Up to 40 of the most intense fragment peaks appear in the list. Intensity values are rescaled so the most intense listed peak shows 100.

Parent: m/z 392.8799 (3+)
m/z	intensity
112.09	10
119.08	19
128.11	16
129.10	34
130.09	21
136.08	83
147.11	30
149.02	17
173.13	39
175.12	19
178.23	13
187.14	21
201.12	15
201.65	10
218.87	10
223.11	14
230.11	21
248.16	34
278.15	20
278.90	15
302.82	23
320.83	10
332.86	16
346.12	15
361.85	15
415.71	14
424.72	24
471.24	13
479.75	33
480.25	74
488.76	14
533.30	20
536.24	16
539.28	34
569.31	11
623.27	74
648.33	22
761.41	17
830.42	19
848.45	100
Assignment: VTQSLDRETK, probability 0.99
Modified residues: none; Formula: C48H85N15O19; Theoretical neutral mass: 1175.6146 Da; Precursor error: +2.8 ppm; Matched intensity: 53%; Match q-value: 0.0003
Annotation:
112.09	10	imm R-NH3
119.08	19	?
128.11	16	?
129.10	34	y1-H2O
130.09	21	y1-NH3
136.08	83	?
147.11	30	y1
149.02	17	?
173.13	39	a2
175.12	19	?
178.23	13	?
187.14	21	?
201.12	15	b2
201.65	10	?
218.87	10	?
223.11	14	?
230.11	21	int(TQ)
248.16	34	y2
278.15	20	?
278.90	15	?
302.82	23	?
320.83	10	?
332.86	16	?
346.12	15	?
361.85	15	?
415.71	14	?
424.72	24	y7²⁺
471.24	13	?
479.75	33	y8-H2O²⁺
480.25	74	y8-NH3²⁺
488.76	14	y8²⁺
533.30	20	y4
536.24	16	?
539.28	34	y9²⁺
569.31	11	?
623.27	74	?
648.33	22	y5
761.41	17	y6
830.42	19	?
848.45	100	y7

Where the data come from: The protease here was trypsin. Fragmentation: HCD; instrument: Orbitrap Fusion Lumos.